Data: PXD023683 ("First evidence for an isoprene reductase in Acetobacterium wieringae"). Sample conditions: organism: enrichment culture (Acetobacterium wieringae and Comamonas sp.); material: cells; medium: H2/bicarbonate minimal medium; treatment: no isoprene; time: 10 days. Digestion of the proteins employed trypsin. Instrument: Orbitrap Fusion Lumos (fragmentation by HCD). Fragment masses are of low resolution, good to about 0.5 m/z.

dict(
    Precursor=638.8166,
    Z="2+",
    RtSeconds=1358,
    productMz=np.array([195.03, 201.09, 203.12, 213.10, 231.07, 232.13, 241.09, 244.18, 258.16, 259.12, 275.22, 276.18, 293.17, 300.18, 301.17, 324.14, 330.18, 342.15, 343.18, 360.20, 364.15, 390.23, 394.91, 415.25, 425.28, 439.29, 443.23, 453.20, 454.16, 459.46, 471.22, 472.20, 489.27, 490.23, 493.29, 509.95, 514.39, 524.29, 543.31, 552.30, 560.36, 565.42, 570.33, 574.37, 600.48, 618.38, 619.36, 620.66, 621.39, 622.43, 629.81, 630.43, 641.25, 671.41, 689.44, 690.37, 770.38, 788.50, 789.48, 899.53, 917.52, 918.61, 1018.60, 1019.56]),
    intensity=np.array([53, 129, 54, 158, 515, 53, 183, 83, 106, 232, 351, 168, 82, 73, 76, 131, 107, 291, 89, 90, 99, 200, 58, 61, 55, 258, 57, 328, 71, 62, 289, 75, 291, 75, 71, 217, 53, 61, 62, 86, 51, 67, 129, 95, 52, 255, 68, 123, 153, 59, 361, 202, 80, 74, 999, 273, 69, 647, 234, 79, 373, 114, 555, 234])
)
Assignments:
275.22 y2 +KK
390.23 y3 +D
618.38 y5 +EV
689.44 y6 +A
788.50 y7 +V
394.91 y7(2+)
917.52 y8 +E
459.46 y8(2+)
1018.60 y9 +T
509.95 y9(2+)
574.37 y10(2+) +E
259.12 b2 +EE
360.20 b3 +T
258.16 y2-NH3
600.48 y5-H2O
671.41 y6-H2O
899.53 y8-H2O
241.09 b2-H2O
342.15 b3-H2O
471.22 b4-H2O
570.33 b5-H2O
641.25 b6-H2O
231.07 a2
560.36 a5
489.27 b4 or y4
629.81 precursor-H2O(2+)
472.20 b4-H2O 13C
619.36 y5 13C
690.37 y6 13C
789.48 y7 13C
918.61 y8 13C
1019.56 y9 13C
Match: EETEVAEVDKK
Confidence in the match: 0.99
Calculated monoisotopic mass: 1275.6194 Da
Error: -0.6 ppm
Share of listed intensity explained: 70%
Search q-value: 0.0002
Residues the ladder does not order: E7-V8